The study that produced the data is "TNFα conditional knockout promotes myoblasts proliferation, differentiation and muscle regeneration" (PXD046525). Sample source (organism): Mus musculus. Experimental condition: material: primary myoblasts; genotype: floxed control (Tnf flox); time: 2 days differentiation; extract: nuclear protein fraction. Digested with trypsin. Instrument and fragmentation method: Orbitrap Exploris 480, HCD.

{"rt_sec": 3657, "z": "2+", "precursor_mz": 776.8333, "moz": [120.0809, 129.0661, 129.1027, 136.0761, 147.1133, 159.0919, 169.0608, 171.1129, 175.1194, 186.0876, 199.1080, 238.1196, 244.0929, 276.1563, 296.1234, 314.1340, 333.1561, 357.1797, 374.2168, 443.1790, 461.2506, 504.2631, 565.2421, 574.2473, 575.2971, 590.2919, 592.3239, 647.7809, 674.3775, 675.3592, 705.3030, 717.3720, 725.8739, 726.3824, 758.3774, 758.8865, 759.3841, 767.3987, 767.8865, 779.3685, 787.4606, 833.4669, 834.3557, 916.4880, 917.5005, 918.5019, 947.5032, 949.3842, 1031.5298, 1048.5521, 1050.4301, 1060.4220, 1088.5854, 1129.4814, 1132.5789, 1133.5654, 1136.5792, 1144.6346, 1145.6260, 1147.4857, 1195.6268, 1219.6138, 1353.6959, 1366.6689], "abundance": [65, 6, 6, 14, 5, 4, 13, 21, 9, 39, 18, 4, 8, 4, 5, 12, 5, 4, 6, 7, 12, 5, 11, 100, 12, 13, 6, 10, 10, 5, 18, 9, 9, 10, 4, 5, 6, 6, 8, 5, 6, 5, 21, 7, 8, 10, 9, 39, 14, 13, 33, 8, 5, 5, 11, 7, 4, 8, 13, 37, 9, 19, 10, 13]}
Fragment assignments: y(1) 175.1194 | y(4) 374.2168 | y(5) 461.2506 | y(6) 590.2919 | y(7) 705.3030 | y(8) 834.3557 | y(9) 949.3842 | y(10) 1050.4301 | y(11) 1147.4857 | y(11)²⁺ 574.2473 | y(12)²⁺ 647.7809 | y(11)-H2O 1129.4814 | y(11)-H2O²⁺ 565.2421 | int(GA) 129.0661 | int(PT-CO) 171.1129 | int(PT) 199.1080 | int(PTD-H2O) 296.1234 | int(PTD) 314.1340 | int(PTDE) 443.1790 | Imm-F 120.0809
Candidate: [Gln->pyro-Glu]-QFFPTDEDESGAAR 99%
Modified residues: cyclisation to pyroglutamate on the N-terminus | Chemical formula: C67H93N17O26 | Precursor error: +2.8 ppm | Bonds covered: 10 of 13 | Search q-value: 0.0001 | Organism: Mus musculus | Measured neutral mass: 1551.652 Da | Order taken from the database: Q1-F2, G11-A13
Probable second peptide in the scan: GQFSTDELVAEVEK, 2+, precursor 776.38. Ions: y(1) 147.1133 | b(2) 186.0876 | y(2) 276.1563 | b(3) 333.1561 | y(4) 504.2631 | y(7) 787.4606 | y(9) 1031.5298 | y(10) 1132.5789 | y(12) 1366.6689